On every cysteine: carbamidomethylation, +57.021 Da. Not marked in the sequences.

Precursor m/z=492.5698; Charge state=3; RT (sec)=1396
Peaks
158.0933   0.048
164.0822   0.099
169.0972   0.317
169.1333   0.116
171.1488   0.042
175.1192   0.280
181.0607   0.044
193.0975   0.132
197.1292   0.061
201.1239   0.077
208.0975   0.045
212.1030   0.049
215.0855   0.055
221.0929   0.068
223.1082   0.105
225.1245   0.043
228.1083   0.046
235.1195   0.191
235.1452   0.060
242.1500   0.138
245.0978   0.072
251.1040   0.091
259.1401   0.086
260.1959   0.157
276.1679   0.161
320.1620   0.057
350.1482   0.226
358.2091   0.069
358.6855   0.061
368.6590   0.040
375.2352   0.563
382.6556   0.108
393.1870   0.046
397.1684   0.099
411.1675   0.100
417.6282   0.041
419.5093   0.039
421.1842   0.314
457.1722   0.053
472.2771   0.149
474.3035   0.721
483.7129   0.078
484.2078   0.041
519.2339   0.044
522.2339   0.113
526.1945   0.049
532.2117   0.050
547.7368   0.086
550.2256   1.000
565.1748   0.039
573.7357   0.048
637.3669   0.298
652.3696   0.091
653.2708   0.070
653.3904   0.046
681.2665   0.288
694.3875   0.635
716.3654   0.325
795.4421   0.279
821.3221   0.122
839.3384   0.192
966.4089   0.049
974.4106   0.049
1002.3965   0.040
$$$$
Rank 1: [+26.0157]-HADAEMTGYVVTR (80%)
Observed mass: 1474.688 Da
Marked peaks: {"158.09": "y1-NH3", "164.08": "b1", "175.12": "y1", "193.10": "int GY-CO", "201.12": "int VT", "221.09": "int GY", "235.12": "b2", "259.14": "y2-NH3", "276.17": "y2", "320.16": "int GYV", "350.15": "b3", "358.21": "y3-NH3", "375.24": "y3", "382.66": "b7-H2O²⁺", "393.19": "a4", "411.17": "b8-H2O²⁺", "421.18": "b4", "474.30": "y4", "522.23": "a5", "532.21": "b5-H2O", "550.23": "b5", "637.37": "y5", "653.27": "a6", "681.27": "b6", "694.39": "y6", "795.44": "y7", "821.32": "b8-H2O", "839.34": "b8", "974.41": "a9", "1002.40": "b9"}

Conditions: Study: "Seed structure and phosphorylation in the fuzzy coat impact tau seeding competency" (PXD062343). The sample originates from Homo sapiens. Sample conditions: treatment: SAPK4 (MAPK13) kinase. Digestion: trypsin. How were the spectra acquired? On Orbitrap Exploris 480, using HCD.